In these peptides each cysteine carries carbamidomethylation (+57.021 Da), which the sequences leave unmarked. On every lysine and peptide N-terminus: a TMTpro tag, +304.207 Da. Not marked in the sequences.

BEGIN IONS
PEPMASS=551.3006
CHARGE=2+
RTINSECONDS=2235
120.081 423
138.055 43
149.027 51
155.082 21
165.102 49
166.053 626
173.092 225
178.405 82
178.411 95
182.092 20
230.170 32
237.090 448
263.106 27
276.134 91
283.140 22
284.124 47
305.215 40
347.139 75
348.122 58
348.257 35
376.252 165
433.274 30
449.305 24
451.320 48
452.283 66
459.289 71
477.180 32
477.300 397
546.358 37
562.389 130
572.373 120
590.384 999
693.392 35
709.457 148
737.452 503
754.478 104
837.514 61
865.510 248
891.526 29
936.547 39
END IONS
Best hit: ATLFQAM[+15.9949] (99%)
Modified residues: oxidation on M7; Elemental formula: C43[13C]7H81N9[15N]2O14S; Mass error: +0.5 ppm; Share of listed intensity explained: 85%; Backbone bonds with an ion: 6 of 6; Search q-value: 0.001; Peptide ends: one end was not made by the enzyme
Peak identities: 120.08 immonium F, 166.05 y1, 173.09 y2-CH4SO, 237.09 y2, 276.13 int FQ, 305.22 cleaved tag, 347.14 y3-H2O, 348.12 y3-NH3, 348.26 a1, 376.25 b1, 449.31 a2, 459.29 b2-H2O, 477.30 b2, 562.39 a3, 572.37 b3-H2O, 590.38 b3, 709.46 a4, 737.45 b4, 837.51 a5, 865.51 b5, 936.55 b6

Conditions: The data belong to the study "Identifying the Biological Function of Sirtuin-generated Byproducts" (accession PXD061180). The sample material stems from Homo sapiens. The sample: strain: HCT116; material: cell lysate; extract: soluble fraction after 48-58 °C heat gradient; multiplexed treatments: water control, O-acetyl-ADP-ribose, ADP-ribose, nicotinamide, NAD, AMP (1 mM each). Digest: trypsin. Note that the data were acquired on Orbitrap Fusion Lumos with HCD fragmentation.